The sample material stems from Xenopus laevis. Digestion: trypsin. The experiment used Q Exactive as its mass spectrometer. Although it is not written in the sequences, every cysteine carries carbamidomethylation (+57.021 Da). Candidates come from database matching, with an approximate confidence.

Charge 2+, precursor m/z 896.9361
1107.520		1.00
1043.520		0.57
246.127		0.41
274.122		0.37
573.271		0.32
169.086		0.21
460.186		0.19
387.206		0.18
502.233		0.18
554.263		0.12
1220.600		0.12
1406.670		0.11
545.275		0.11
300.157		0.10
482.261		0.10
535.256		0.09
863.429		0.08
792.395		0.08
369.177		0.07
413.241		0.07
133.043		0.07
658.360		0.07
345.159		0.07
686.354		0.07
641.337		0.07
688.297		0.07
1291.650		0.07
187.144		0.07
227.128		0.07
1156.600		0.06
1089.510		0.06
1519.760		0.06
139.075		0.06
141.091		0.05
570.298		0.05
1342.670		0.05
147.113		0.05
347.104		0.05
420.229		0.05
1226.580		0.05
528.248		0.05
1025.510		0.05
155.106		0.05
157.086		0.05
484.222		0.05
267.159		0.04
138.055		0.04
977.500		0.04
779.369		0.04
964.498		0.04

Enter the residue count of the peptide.
Peptide length = 16 residues.

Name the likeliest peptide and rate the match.
CLLDALPM(+15.99)AGTVDCLK 0.99

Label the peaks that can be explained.
147.11: y1+
420.23: y3+
535.26: y4+
792.40: y7+
863.43: y8+
1107.52: y10+
554.26: y10++
1220.60: y11+
1291.65: y12+
1406.67: y13+
1519.76: y14+
274.12: b2+
387.21: b3+
502.23: b4+
573.27: b5+
686.35: b6+
1043.52: y10-CH4SO+
1089.51: y10-H2O+
1156.60: y11-CH4SO+
1342.67: y13-CH4SO+
484.22: b4-H2O+
133.04: a1+
246.13: a2+
545.28: a5+
658.36: a6+
300.16: internal LDA
413.24: internal LLDA